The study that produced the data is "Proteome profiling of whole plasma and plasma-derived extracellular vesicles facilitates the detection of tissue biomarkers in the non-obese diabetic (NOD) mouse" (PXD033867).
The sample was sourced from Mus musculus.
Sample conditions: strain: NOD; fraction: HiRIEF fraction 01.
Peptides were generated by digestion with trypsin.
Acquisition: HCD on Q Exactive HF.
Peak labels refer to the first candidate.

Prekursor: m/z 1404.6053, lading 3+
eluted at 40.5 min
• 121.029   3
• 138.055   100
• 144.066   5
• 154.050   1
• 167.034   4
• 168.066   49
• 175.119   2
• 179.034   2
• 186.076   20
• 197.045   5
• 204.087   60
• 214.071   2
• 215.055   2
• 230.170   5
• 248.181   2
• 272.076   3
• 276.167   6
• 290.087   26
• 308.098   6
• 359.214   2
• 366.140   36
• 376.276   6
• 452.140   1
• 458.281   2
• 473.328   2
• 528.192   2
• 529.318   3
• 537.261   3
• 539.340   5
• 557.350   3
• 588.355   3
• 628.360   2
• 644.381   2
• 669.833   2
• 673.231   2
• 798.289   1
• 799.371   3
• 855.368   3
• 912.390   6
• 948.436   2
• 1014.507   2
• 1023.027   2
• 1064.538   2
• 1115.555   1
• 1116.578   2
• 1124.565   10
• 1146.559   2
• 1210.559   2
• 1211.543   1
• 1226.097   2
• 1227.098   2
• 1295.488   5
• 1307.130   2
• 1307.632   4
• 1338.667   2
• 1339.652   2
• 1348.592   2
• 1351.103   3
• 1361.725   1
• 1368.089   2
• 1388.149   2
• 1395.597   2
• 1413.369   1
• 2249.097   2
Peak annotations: none made
Proposed peptides: unassigned
Neutral mass: 4210.794 Da